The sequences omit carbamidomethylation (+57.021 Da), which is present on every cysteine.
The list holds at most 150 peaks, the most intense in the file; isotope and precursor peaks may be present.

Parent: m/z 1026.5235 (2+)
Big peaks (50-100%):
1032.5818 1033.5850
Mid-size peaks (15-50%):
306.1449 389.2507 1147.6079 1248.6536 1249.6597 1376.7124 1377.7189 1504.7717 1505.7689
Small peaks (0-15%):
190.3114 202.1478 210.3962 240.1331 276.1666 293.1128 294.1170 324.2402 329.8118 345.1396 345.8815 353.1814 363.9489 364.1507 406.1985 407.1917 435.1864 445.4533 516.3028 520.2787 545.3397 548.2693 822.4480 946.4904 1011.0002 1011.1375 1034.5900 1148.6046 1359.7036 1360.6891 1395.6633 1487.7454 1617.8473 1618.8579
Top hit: AAYELQQTDPINYGVLTR
ID confidence: high, 99%
Other candidates: none
Chemical formula: C91H142N24O30; Calculated monoisotopic mass: 2051.0324 Da; Bonds covered: 11 of 17; Protein: Gamma-butyrobetaine hydroxylase-like protein (CTHT_0019990, G0S378); Location: 392-409; Order not shown by the fragments: A1-Y3, P10-I11, N12-Y13, G14-V15, T17-R18
Annotation: [(1032.5818, "y9"), (1033.5850, "y9+i"), (1376.7124, "y12"), (1248.6536, "y11"), (1249.6597, "y11+i"), (1147.6079, "y10"), (1504.7717, "y13"), (1505.7689, "y13+i"), (306.1449, "b3"), (1377.7189, "y12+i"), (389.2507, "y3"), (293.1128, "int. YE"), (545.3397, "y5"), (435.1864, "b4"), (822.4480, "y7"), (1148.6046, "y10+i"), (1617.8473, "y14"), (1487.7454, "y13-17"), (1618.8579, "y14+i"), (406.1985, "int. YEL"), (548.2693, "b5"), (407.1917, "a4"), (1034.5900, "y9+2i"), (345.1396, "int. QTD"), (520.2787, "a5"), (294.1170, "int. YE+i"), (276.1666, "y2"), (364.1507, "int. AYE")]

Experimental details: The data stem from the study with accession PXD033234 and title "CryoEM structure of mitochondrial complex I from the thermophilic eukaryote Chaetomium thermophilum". Organism(s): Thermochaetoides thermophila. Recorded for this sample: material: purified mitochondrial complex I. Protein digestion was performed with trypsin. Acquisition: HCD on Orbitrap Fusion Lumos.